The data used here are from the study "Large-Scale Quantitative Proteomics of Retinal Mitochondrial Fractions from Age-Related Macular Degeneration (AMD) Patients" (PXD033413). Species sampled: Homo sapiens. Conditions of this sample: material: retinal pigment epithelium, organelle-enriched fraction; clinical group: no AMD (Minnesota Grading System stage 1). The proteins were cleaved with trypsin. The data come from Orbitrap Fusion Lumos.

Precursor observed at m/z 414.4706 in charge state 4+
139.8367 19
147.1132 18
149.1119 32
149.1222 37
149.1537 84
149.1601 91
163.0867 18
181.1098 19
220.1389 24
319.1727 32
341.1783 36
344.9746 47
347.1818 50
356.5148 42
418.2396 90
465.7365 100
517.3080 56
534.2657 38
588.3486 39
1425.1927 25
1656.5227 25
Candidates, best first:
1) RRVEHHDHAVVSGR (prob. 90%)
Mods: none | Monoisotopic mass: 1653.8560 Da | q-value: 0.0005 | Protein match: Apoptosis-inducing factor 1, mitochondrial (AIFM1, O95831) | Position in protein: 450-463 | Residues the ladder does not order: R1-E4, H5-D7, S12-R14
Ion assignments:
y3: 319.17
y4: 418.24
y5: 517.31
y6: 588.35
b4+++: 181.11
b7++: 465.74
b8++: 534.27
b8+++: 356.51